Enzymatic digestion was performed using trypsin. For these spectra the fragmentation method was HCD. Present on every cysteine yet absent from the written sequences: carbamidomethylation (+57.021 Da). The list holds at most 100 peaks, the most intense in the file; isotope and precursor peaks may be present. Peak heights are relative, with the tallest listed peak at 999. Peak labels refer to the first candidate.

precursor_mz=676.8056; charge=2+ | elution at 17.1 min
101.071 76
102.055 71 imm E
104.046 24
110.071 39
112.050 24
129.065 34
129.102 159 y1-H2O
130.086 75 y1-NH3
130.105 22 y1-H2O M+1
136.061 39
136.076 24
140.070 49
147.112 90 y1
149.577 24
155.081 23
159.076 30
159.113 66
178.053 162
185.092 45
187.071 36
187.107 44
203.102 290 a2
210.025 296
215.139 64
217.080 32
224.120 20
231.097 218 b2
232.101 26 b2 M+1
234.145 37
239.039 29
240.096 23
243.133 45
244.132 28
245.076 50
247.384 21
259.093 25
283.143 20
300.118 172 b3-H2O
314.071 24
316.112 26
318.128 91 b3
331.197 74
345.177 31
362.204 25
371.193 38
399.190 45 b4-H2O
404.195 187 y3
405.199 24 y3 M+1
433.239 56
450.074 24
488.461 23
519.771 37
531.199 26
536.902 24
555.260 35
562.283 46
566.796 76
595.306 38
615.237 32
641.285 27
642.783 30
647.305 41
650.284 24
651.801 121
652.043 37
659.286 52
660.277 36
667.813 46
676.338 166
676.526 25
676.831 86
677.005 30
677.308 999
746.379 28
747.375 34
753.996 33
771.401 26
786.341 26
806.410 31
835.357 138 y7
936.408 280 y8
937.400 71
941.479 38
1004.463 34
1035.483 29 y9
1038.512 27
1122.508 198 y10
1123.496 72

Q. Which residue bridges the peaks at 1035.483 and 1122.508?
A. That is a gap of 87.025, so it matches serine (S) (residue mass 87.032).

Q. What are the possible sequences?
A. TESVTSENTPCK
Confidence: 0.99

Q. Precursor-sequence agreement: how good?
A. Using the theoretical m/z of 676.8036, one obtains an error of +3.0 ppm.

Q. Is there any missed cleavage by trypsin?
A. No, none.